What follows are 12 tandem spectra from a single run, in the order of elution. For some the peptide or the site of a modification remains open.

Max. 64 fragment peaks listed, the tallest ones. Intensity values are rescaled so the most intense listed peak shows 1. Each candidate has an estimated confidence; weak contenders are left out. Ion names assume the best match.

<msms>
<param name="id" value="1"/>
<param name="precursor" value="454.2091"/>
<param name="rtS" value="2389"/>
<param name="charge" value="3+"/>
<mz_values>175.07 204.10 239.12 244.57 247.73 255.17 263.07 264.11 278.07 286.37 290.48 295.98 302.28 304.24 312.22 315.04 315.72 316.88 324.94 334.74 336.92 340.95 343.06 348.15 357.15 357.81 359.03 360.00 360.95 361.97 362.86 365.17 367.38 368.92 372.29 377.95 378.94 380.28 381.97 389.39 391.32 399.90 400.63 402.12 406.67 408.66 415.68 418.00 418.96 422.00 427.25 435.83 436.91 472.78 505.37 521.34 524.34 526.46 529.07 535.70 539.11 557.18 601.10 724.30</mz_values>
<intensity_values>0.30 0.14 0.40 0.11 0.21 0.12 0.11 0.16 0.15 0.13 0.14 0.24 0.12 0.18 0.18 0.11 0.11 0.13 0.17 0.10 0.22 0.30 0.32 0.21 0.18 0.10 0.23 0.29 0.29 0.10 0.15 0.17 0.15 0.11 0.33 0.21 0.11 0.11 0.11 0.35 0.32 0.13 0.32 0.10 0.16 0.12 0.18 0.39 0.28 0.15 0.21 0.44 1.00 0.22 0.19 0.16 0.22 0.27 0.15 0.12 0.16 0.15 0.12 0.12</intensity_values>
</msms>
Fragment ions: 175.07 is y1 | 286.37 is b2 | 290.48 is y2 | 362.86 is y6 2+ | 389.39 is y3 | 406.67 is y7 2+ | 422.00 is precursor-H3PO4 3+ | 526.46 is y4
Ranked matches:
  ERS(+79.97)PSPTHVDR, probability 50%
  ERSPS(+79.97)PTHVDR, probability 40%
The peaks do not settle the modification site.

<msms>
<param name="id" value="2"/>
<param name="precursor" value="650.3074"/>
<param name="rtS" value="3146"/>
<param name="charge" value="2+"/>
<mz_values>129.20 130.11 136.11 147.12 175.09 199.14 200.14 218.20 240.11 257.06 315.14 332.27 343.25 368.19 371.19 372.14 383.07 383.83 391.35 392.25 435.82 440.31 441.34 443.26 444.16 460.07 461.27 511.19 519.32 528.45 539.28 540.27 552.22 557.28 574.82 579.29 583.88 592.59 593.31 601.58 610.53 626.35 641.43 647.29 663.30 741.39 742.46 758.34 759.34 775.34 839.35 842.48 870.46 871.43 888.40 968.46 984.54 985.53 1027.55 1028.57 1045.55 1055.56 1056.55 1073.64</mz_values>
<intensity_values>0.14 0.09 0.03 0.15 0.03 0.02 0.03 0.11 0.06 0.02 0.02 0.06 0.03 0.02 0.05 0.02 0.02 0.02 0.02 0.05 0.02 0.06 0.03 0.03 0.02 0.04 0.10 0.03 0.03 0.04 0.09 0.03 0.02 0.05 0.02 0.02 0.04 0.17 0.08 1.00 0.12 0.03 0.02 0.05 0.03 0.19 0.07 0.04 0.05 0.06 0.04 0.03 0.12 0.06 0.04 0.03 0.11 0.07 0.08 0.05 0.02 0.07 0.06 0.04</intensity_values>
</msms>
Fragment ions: 129.20 is a1 or y1-H2O | 147.12 is y1 | 200.14 is y2-H2O | 218.20 is y2 | 240.11 is b2-H2O | 315.14 is y3-NH3 | 332.27 is y3 | 343.25 is a3 | 440.31 is b4-H2O | 443.26 is y4-H2O | 461.27 is y4 | 539.28 is b5-H2O | 557.28 is b5 | 601.58 is precursor-H3PO4 2+ | 626.35 is b6-H3PO4 | 741.39 is b7-H3PO4 | 742.46 is b7-H3PO4 13C | 839.35 is b7 | 842.48 is y7 | 870.46 is b8-H3PO4 | 871.43 is b8-H3PO4 13C | 968.46 is b8 | 984.54 is b9-H3PO4 | 985.53 is b9-H3PO4 13C | 1045.55 is y10-H3PO4 | 1055.56 is b10-H3PO4 | 1056.55 is b10-H3PO4 13C
Ranked matches:
  RTISVS(+79.97)DENAK, probability 60%
  RT(+79.97)ISVSDENAK, probability 30%
  RTIS(+79.97)VSDENAK, probability 5%
The peaks do not settle the modification site.

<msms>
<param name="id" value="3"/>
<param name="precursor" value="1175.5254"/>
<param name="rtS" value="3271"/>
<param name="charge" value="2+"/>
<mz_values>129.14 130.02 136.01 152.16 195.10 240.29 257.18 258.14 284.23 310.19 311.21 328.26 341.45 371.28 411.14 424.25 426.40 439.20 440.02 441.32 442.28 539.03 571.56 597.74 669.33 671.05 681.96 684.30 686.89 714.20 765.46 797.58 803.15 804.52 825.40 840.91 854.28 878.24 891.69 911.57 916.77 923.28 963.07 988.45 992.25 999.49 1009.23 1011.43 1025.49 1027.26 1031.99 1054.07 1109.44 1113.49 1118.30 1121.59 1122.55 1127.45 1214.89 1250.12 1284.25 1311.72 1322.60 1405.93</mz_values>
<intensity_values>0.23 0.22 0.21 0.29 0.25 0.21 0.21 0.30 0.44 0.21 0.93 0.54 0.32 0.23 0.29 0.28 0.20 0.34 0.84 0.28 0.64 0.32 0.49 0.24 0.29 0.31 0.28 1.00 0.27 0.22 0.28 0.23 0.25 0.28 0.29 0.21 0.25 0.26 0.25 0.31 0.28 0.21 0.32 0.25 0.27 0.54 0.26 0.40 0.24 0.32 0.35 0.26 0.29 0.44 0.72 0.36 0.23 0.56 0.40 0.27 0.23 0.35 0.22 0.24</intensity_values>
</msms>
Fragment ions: 129.14 is y1-H2O | 284.23 is y2 | 310.19 is b3-H2O | 311.21 is b3-NH3 | 328.26 is b3 | 341.45 is y3 | 424.25 is y4-H2O | 439.20 is b4-H2O | 442.28 is y4 | 684.30 is y7 | 797.58 is y8 | 911.57 is y9 | 963.07 is y18-H3PO4 2+ | 1027.26 is y19-H3PO4 2+ | 1113.49 is y11 | 1311.72 is y13-H3PO4
Ranked matches:
  QAQELEKNES(+79.97)SDNIGANTGHK, probability 90%
  QAQELEKNESS(+79.97)DNIGANTGHK, probability 10%
The peaks do not settle the modification site.

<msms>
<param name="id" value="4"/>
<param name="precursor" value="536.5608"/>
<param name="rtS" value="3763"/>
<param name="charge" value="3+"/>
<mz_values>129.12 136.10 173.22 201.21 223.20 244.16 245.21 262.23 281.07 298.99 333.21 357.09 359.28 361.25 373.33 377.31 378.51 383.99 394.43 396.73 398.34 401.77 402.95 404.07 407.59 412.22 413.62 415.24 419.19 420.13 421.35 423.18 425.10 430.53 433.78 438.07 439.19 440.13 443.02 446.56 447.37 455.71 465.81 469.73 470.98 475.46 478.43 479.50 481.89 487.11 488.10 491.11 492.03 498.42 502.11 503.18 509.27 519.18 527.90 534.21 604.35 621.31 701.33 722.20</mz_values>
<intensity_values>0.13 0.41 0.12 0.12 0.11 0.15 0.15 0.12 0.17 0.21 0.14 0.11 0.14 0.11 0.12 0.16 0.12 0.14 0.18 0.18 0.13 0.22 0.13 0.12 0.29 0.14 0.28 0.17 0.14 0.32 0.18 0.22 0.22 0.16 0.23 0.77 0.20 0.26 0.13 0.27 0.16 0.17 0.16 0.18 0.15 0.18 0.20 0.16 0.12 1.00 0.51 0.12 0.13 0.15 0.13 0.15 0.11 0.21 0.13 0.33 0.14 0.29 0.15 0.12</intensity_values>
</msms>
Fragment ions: 136.10 is imm. Y | 262.23 is y2 | 333.21 is y3 | 420.13 is y4 | 425.10 is b4-H2O | 443.02 is b4 | 534.21 is y5 | 621.31 is y6 | 722.20 is y7
Ranked matches:
  SMSHIYS(+79.97)TSNSASR, probability 55%
  S(+79.97)MSHIYSTSNSASR, probability 20%
  SMS(+79.97)HIYSTSNSASR, probability 10%
  SMSHIY(+79.97)STSNSASR, probability 5%
The peaks do not settle the modification site.

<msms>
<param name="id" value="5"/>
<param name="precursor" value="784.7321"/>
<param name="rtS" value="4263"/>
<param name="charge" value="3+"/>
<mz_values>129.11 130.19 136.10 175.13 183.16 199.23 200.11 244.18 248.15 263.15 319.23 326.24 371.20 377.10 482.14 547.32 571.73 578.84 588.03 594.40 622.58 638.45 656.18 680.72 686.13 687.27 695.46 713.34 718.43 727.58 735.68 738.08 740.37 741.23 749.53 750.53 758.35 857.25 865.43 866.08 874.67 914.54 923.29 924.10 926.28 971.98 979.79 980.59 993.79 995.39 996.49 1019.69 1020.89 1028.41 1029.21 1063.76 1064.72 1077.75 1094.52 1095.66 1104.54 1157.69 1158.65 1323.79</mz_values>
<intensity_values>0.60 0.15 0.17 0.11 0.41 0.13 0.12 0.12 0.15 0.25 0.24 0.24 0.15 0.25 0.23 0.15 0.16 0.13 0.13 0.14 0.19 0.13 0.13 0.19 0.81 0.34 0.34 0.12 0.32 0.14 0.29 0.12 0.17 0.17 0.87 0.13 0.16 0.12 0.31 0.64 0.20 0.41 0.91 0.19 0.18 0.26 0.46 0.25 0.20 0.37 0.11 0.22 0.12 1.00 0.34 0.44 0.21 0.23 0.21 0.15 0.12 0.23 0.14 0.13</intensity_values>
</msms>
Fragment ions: 136.10 is imm. Y | 175.13 is y1 | 183.16 is b2-NH3 | 263.15 is b5 2+ | 371.20 is y3 | 622.58 is y5 | 686.13 is y17 3+ | 718.43 is y6-H2O or y18 3+ | 749.53 is y13 2+ | 866.08 is b15 2+ | 914.54 is y15 2+ | 923.29 is y16-H3PO4 2+ | 971.98 is y16 2+ | 979.79 is y17-H3PO4 2+ | 1019.69 is y17-H2O 2+ | 1028.41 is y17 2+ | 1063.76 is y19-H3PO4 2+ | 1157.69 is y10 | 1158.65 is y10 13C
Ranked matches:
  KAPIDYS(+79.97)PSRPLPNNHNPVR, probability 70%
  KAPIDYSPS(+79.97)RPLPNNHNPVR, probability 25%
The peaks do not settle the modification site.

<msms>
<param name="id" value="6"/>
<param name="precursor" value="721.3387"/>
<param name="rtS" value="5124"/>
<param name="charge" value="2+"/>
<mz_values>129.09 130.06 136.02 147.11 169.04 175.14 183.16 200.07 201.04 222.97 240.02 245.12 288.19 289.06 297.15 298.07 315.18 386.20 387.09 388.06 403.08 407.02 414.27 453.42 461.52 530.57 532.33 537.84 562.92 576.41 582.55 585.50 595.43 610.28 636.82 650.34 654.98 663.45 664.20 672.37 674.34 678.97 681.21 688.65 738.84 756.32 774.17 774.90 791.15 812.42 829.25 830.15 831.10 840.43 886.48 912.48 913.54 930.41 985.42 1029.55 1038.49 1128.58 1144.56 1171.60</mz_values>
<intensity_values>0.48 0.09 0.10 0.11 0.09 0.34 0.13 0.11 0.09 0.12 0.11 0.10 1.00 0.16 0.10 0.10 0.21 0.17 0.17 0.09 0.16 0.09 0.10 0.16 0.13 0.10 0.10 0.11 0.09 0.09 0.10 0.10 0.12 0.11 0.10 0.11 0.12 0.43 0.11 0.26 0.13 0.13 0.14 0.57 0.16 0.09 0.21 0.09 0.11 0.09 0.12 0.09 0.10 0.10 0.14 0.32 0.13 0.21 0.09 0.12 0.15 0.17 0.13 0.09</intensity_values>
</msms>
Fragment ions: 175.14 is y1 | 183.16 is b2-NH3 | 200.07 is b2 | 288.19 is y2 | 297.15 is b3-H2O | 298.07 is b3-NH3 | 315.18 is b3 | 386.20 is a4 or y3-NH3 | 403.08 is y3 | 414.27 is b4 | 532.33 is y4 | 585.50 is b11-H3PO4 2+ | 664.20 is b6-H2O | 672.37 is precursor-H3PO4 2+ | 812.42 is b8-H3PO4 | 930.41 is y8-H3PO4 | 1029.55 is y9-H3PO4 | 1144.56 is y10-H3PO4
Ranked matches:
  KADVTS(+79.97)LDEDLR, probability 90%
  KADVT(+79.97)SLDEDLR, probability 10%
The peaks do not settle the modification site.

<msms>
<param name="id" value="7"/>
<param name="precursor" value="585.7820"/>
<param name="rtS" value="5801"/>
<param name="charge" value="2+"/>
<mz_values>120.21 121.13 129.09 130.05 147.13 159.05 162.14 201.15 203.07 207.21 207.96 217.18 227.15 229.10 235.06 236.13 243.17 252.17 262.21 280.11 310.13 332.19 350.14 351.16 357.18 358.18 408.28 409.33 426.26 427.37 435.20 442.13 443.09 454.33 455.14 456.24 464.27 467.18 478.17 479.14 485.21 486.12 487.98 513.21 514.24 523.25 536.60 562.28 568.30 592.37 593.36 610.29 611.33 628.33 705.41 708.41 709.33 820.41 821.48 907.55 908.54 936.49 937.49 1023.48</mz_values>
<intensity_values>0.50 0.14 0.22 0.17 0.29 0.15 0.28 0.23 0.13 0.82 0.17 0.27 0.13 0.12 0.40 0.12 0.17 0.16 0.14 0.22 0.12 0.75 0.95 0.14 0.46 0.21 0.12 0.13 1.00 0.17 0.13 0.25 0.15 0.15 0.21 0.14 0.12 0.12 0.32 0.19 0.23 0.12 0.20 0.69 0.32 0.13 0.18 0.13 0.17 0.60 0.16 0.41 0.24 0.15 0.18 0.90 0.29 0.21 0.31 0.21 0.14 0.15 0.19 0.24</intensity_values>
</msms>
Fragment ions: 129.09 is y1-H2O | 147.13 is y1 | 207.21 is a2 | 217.18 is b2-H2O | 235.06 is b2 | 243.17 is y2-NH3 | 332.19 is b3-H2O | 350.14 is b3 | 351.16 is b3 13C | 357.18 is y3 | 426.26 is y4-H3PO4 | 427.37 is y4-H3PO4 13C | 435.20 is a4 | 513.21 is y5-H3PO4 | 514.24 is y5-H3PO4 13C | 610.29 is y6-H3PO4 | 611.33 is y5 | 708.41 is y6 | 709.33 is y6 13C | 821.48 is y7 | 936.49 is y8 | 1023.48 is y9
Ranked matches:
  FSDLPSS(+79.97)PIK, probability 90%
  FSDLPS(+79.97)SPIK, probability 5%
The peaks do not settle the modification site.

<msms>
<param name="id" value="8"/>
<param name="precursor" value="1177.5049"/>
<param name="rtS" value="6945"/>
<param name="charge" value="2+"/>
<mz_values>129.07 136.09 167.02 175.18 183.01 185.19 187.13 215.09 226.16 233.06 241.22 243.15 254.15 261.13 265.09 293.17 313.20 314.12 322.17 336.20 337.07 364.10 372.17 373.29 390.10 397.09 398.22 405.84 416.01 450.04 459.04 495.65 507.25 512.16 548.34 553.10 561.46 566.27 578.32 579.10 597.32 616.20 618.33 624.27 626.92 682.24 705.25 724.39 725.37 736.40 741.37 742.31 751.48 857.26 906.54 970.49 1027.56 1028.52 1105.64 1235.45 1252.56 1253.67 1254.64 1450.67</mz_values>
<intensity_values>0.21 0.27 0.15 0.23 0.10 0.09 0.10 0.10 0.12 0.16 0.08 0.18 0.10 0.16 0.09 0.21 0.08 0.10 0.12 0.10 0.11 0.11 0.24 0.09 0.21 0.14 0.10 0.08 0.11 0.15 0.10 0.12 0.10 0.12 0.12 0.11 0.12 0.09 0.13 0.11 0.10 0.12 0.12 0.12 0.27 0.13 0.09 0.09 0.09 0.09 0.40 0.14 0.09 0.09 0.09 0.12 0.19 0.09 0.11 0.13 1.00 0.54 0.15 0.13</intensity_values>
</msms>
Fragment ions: 136.09 is imm. Y | 175.18 is y1 | 233.06 is a2 | 243.15 is b2-H2O | 261.13 is b2 | 322.17 is y2 | 372.17 is b3-H2O | 390.10 is b3 | 553.10 is b4 | 578.32 is y4 | 624.27 is b5 | 626.92 is y10 2+ | 724.39 is y5-NH3 | 741.37 is y5 | 742.31 is y5 13C | 970.49 is y7 | 1027.56 is y8 | 1028.52 is y8 13C | 1252.56 is y10 | 1253.67 is y10 13C | 1450.67 is y12
Ranked matches:
  EMEYALS(+79.97)PTPQGNDYQQFR, probability 98%

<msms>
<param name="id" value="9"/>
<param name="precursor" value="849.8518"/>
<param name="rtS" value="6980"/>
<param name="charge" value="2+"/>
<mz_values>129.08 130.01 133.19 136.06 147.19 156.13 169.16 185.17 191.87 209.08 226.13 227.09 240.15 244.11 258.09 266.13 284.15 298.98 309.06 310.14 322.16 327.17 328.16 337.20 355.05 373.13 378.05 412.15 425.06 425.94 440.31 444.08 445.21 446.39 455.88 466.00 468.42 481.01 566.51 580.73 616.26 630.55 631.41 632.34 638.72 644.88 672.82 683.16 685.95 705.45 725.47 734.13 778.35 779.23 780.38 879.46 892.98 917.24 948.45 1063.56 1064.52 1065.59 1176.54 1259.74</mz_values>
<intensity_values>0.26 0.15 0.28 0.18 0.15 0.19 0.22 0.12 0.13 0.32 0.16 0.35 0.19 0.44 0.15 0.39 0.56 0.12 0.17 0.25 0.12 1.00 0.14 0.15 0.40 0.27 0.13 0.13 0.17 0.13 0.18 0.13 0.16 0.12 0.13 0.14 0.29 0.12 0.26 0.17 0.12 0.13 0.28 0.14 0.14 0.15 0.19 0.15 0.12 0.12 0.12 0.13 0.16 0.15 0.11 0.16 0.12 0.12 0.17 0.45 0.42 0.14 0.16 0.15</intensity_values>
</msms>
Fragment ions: 129.08 is y1-H2O | 136.06 is imm. Y | 147.19 is y1 | 226.13 is b2-H2O | 227.09 is b2-NH3 | 244.11 is b2 | 266.13 is y2-H2O | 284.15 is y2 | 327.17 is b3-H3PO4 | 337.20 is y3-H2O | 355.05 is y3 | 425.06 is b3 | 440.31 is b4-H3PO4 or y7 2+ | 468.42 is y4 | 631.41 is y5 | 632.34 is y5 13C | 778.35 is y6 | 879.46 is y7 | 948.45 is y8-H3PO4 | 1063.56 is y9-H3PO4 | 1176.54 is y10-H3PO4
Ranked matches:
  DQT(+79.97)IDS(+79.97)TFYLAHK, probability 90%
  DQT(+79.97)IDST(+79.97)FYLAHK, probability 5%
The peaks do not settle the modification site.

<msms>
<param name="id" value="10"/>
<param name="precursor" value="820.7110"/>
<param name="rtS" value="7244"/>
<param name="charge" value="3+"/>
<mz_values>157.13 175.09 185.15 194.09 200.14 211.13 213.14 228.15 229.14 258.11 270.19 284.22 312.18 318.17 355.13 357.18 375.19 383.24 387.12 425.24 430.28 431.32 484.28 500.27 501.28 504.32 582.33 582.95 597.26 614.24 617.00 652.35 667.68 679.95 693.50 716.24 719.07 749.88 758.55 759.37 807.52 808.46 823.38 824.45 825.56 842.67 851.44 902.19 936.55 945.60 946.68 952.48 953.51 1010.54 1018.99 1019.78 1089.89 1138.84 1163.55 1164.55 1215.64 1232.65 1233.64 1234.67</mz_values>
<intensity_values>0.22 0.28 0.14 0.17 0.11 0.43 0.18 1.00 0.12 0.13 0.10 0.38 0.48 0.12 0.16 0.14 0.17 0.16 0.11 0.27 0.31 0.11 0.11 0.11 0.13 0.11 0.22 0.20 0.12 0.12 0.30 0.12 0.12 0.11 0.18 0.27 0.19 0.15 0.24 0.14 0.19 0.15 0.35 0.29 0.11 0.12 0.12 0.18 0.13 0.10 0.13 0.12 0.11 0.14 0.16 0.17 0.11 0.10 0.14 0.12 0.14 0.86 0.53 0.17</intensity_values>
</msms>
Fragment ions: 175.09 is y1 | 200.14 is a2 | 211.13 is b2-NH3 | 213.14 is y3 2+ | 228.15 is b2 | 312.18 is y2 | 357.18 is b3-H2O | 375.19 is b3 | 425.24 is y3 | 614.24 is b11 2+ | 617.00 is y11-H3PO4 2+ or y10 2+ | 652.35 is y5 | 716.24 is y12 2+ | 807.52 is y14-H3PO4 2+ | 823.38 is y7 | 952.48 is y8 | 1232.65 is y11-H3PO4 | 1233.64 is y11-H3PO4 13C
Ranked matches:
  VQFSTSVLS(+79.97)TPS(+79.97)NEGNNLIHR, probability 30%
  VQFSTSVLS(+79.97)T(+79.97)PSNEGNNLIHR, probability 20%
  VQFSTSVLST(+79.97)PS(+79.97)NEGNNLIHR, probability 10%
  VQFSTS(+79.97)VLSTPS(+79.97)NEGNNLIHR, probability 10%
The peaks do not settle the modification site.

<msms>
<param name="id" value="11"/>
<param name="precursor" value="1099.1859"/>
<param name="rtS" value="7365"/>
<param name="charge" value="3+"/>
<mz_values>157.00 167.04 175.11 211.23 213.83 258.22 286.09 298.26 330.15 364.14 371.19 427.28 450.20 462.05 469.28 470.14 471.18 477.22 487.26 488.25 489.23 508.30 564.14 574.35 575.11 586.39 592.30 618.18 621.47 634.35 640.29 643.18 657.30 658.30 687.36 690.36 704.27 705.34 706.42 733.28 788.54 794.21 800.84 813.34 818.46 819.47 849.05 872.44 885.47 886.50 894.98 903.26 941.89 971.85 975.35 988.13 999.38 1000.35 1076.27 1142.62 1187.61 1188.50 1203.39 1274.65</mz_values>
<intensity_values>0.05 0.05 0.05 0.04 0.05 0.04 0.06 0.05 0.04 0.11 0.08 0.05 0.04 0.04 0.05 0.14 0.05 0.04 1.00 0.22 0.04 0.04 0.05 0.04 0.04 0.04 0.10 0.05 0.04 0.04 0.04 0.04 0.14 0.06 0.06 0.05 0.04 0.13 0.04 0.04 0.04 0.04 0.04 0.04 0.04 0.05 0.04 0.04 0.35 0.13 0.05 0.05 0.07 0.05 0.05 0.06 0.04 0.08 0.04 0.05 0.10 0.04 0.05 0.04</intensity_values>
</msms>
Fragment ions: 175.11 is y1 | 469.28 is y4-H2O | 470.14 is y4-NH3 | 471.18 is y4-NH3 13C | 487.26 is y4 | 488.25 is y4 13C | 592.30 is b7-H3PO4 | 657.30 is y6 | 658.30 is y6 13C | 690.36 is b7 | 705.34 is b8-H3PO4 | 706.42 is b8-H3PO4 13C | 788.54 is y7 | 818.46 is b9-H3PO4 | 885.47 is y8 | 886.50 is y8 13C | 988.13 is y20 2+ | 1187.61 is y11 | 1188.50 is y11 13C | 1274.65 is y12
Ranked matches:
  GASPS(+79.97)PIIISGSSSTSPSGPSSSSTNPMGIPTNR, probability 35%
  GAS(+79.97)PSPIIISGSSSTSPSGPSSSSTNPMGIPTNR, probability 25%
  GASPSPIIISGSSSTSPSGPSS(+79.97)SSTNPMGIPTNR, probability 10%
  GASPSPIIISGSSSTSPSGPS(+79.97)SSSTNPMGIPTNR, probability 10%
The peaks do not settle the modification site.

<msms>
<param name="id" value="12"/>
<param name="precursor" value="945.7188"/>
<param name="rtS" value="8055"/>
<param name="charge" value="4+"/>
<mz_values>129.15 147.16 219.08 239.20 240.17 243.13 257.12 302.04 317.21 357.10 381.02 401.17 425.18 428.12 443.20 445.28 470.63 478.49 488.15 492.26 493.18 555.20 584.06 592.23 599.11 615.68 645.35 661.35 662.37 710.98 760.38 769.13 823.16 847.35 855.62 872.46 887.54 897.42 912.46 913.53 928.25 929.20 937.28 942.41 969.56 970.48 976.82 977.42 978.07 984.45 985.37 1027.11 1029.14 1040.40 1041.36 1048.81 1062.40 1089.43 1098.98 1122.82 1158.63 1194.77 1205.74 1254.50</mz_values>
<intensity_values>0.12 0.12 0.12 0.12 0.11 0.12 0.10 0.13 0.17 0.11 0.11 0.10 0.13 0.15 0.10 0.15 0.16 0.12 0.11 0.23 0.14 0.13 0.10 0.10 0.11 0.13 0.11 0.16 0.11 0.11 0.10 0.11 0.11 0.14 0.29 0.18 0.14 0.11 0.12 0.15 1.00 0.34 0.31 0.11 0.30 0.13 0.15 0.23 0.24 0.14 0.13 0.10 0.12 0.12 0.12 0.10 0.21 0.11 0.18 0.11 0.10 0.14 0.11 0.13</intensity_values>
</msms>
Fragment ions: 147.16 is y1 | 243.13 is y2-NH3 | 317.21 is y3 | 445.28 is y4 | 645.35 is y6 | 855.62 is y8 | 912.46 is y9 | 928.25 is y19-H3PO4 2+ | 969.56 is y10 | 1062.40 is b10 | 1194.77 is y13
Ranked matches:
  SSMSLENQNAIGQQQIPLS(+79.97)RVGS(+79.97)PGAGGPLTVQGLK, probability 80%

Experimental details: The sample was sourced from Saccharomyces cerevisiae. The study examines how the TORC1 regulators Ait1, Gcn2 and SEAC/GATOR tune TORC1 signalling in budding yeast as cells shift from glutamine to proline medium and then to complete nitrogen starvation. Phosphoproteomics, with total protein measured from the enrichment flow-through, is compared across mutant strains and nitrogen conditions. The protein sample was treated with trypsin for digestion. Measured on Orbitrap Fusion Lumos. Expect fragment mass errors of up to 0.5 m/z.